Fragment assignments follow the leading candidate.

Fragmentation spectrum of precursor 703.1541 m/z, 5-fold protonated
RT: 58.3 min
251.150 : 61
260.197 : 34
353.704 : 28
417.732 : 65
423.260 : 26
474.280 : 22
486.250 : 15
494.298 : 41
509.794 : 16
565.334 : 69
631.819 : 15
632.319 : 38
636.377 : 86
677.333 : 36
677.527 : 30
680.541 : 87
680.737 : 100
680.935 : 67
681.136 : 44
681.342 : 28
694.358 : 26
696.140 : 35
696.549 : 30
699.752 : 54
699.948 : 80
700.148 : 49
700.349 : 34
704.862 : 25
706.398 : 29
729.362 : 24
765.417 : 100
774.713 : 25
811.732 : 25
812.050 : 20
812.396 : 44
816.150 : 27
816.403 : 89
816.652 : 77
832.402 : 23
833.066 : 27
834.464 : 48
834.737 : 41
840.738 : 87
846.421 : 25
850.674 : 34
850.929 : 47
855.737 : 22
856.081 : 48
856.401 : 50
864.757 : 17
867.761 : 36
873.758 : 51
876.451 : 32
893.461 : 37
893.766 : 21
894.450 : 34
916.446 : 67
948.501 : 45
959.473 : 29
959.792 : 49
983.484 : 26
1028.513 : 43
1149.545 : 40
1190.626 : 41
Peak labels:
- y2 +LK, 260.197
- y3 +Y, 423.260
- y4 +A, 494.298
- y5 +A, 565.334
- y6 +A, 636.377
- y7 +E, 765.417
- y8 +Q, 893.461
- y18++, 948.501
- y19++ +C[+57.0215], 1028.513
- y21+++ +HE, 774.713
- y24+++ +AGD, 855.737
- y27+++ +AQL, 959.792
- y31^5, 680.541
- b2 +LH, 251.150
- b6, 706.398
- b6++, 353.704
- b7 +Q, 834.464
- b7++, 417.732
- b8++ +L, 474.280
- b9++ +A, 509.794
- b11 +GD, 1190.626
- b13+++ +HE, 486.250
- b22+++, 811.732
- b23+++ +S, 840.738
- b24+++ +V, 873.758
- b25+++ +Q, 916.446
- b26+++ +E, 959.473
- prec-NH3^5, 699.752
- y31^5 isotope, 680.737
- y31^5 2nd isotope, 680.935
- y31^5 3rd isotope, 681.136
- prec-NH3^5 isotope, 699.948
- prec-NH3^5 2nd isotope, 700.148
- prec-NH3^5 3rd isotope, 700.349
Match: LHDRLAQLAGDHEC[+57.0215]GSSSQRTLSVQEAAAYLK
Estimated confidence: high, 99%
Modified residues: carbamidomethylation on C14
Monoisotopic mass: 3510.7274 Da
Precursor error: +1.9 ppm
Matched intensity: 62%
Bond coverage: 19 of 31
Source protein: Inner nuclear membrane protein Man1 (LEMD3, Q9Y2U8)
Protein positions: 534-565
Protein's organism: Homo sapiens
Order not fixed by the main ion series: D3-L5, G10-D11, H12-E13, G15-L22, L31-K32

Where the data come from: Biological source: Homo sapiens. Recorded for this sample: strain: U2OS; treatment: hydroxyurea; time: 2 h; extract: His10-SUMO-2 conjugate purification (denaturing). Cleaved with trypsin. Fragmentation mode: HCD.